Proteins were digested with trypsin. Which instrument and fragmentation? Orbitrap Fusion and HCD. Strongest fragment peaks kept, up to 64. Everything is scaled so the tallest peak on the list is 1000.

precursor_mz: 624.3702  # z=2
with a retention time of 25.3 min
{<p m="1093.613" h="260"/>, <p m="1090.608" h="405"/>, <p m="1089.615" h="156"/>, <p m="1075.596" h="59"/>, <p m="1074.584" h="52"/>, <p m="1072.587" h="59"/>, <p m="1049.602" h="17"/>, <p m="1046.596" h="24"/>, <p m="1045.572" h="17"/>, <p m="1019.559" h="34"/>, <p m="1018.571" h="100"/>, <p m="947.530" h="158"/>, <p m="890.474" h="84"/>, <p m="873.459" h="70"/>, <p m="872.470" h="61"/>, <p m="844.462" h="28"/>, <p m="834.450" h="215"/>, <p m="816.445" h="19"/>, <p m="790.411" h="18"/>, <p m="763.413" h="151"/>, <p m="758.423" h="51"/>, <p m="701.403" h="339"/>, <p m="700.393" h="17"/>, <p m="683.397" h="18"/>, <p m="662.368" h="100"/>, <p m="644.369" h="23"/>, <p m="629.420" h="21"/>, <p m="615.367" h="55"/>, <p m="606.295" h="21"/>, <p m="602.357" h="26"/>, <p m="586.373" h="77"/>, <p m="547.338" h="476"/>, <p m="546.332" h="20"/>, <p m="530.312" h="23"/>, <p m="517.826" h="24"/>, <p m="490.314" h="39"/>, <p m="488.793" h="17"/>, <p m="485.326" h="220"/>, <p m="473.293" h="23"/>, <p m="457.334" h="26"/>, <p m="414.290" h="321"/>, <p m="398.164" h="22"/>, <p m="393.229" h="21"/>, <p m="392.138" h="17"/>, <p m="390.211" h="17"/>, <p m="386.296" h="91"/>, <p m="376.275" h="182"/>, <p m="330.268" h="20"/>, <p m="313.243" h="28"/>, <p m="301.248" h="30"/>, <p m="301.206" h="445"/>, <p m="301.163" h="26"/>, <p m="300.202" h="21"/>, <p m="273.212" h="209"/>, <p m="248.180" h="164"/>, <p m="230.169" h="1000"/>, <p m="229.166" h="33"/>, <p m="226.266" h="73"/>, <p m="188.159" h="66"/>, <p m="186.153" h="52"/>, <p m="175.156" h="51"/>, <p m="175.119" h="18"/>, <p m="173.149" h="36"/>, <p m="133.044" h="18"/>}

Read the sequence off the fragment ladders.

For the precursor at m/z 624.3702 in charge state 2+, the neutral mass is 1246.726 Da.

We read the y series from the C-terminus, starting from water plus a proton (19.018):
y1 376.275: +357.257 = K(+229.16)
y2 490.314: +114.039 = N
y3 547.338: +57.024 = G
y4 662.368: +115.030 = D
y5 763.413: +101.045 = T
y6 834.450: +71.037 = A
y7 947.530: +113.080 = L/I
Remainder from the last y ion to MH+: 300.20 = A with the terminal +229.16

b series, read from the N-terminus, starting from a proton (1.007):
b1 301.206: +300.199 = A with the terminal +229.16
b2 414.290: +113.084 = L/I
b3 485.326: +71.036 = A
b4 586.373: +101.047 = T
b5 701.403: +115.030 = D
b6 758.423: +57.020 = G
b7 872.470: +114.047 = N
Step from the final b ion to the whole peptide (MH+ - H2O): 357.25 = K(+229.16)

The peptide that matches is (tmt)-ALATDGNK(tmt), with a calculated mass of 1246.729 Da. The mass differences alone cannot distinguish L from I.

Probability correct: 99%
Peak annotations:
mz,ion
376.275,y1 +K(tmt)
490.314,y2 +N
547.338,y3 +G
662.368,y4 +D
763.413,y5 +T
834.450,y6 +A
947.530,y7 +L
301.206,b1 +(tmt)-A
414.290,b2 +L
485.326,b3 +A
586.373,b4 +T
701.403,b5 +D
758.423,b6 +G
872.470,b7 +N
473.293,y2-NH3
530.312,y3-NH3
816.445,y6-H2O
683.397,b5-H2O
273.212,a1
386.296,a2
457.334,a3
615.367,p-H2O²⁺
230.169,whole tag